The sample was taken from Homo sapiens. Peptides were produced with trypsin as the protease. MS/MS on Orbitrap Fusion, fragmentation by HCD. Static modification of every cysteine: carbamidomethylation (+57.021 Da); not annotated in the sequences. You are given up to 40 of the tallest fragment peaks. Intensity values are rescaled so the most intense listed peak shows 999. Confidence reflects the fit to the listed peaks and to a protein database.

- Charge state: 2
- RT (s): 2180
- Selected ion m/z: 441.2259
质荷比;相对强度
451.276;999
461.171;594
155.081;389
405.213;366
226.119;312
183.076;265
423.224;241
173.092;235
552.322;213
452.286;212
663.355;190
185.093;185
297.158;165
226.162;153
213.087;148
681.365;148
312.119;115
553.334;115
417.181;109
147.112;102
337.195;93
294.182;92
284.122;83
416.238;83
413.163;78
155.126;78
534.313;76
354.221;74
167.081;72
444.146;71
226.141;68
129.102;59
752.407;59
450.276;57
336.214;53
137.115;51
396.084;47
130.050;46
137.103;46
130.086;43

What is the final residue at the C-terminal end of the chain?
Lysine (K)

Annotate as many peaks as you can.
ion	m/z
y1	155.126
y2	226.162
y3	354.221
y4	451.276
y4^2	226.141
y5	552.322
y6	681.365
y7	752.407
y1-H2O	137.115
y3-H2O	336.214
y3-NH3	337.195
y5-H2O	534.313
y6-H2O	663.355
b2-H2O	183.076
b3-H2O	312.119
b4-H2O	413.163
a2	173.092
int. PQ	226.119
int. PQA	297.158

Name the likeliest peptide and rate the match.
EAETPQAK(+8)
How sure: 99%